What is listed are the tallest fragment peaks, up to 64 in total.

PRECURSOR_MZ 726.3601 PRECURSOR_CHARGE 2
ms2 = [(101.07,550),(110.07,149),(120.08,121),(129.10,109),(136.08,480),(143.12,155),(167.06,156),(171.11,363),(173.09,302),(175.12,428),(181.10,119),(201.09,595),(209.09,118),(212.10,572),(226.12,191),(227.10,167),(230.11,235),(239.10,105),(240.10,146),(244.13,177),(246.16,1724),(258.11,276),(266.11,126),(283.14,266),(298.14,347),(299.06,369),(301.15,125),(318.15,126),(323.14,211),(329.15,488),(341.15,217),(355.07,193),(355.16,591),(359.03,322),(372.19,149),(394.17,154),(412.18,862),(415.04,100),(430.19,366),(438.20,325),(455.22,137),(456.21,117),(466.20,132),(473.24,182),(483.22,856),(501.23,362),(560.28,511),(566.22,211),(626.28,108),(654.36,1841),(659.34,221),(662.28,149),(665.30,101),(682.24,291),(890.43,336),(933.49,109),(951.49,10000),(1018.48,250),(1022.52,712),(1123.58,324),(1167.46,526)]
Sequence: AEQTAPEAPPVDAR (0.99)
Modified residues: none
Monoisotopic mass: 1450.7052 Da
Intensity explained: 72%
Measured neutral mass: 1450.706 Da
Cleavage: one end was not made by the enzyme
Order taken from the database: A1-E2, P6-A8, P9-D12
Annotation:
mz,ion
175.12,y1
246.16,y2
654.36,y6
951.49,y9
1022.52,y10
1123.58,y11
201.09,b2
329.15,b3
430.19,b4
501.23,b5
933.49,y9-H2O
412.18,b4-H2O
483.22,b5-H2O
173.09,a2
301.15,a3
473.24,a5
209.09,int PE-H2O
212.10,int QT-H2O
227.10,int PE
230.11,int QT
240.10,int EQ-H2O
258.11,int EQ
298.14,int APE
101.07,immonium Q

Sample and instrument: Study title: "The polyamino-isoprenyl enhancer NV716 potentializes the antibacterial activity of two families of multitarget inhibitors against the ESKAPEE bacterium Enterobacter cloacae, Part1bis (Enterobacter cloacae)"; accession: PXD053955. The sample was prepared from Enterobacter cloacae. Protease used: trypsin. Mass spectrometer: Q Exactive Plus. Where isotope peaks gave a fragment's charge, it was converted to its singly charged m/z.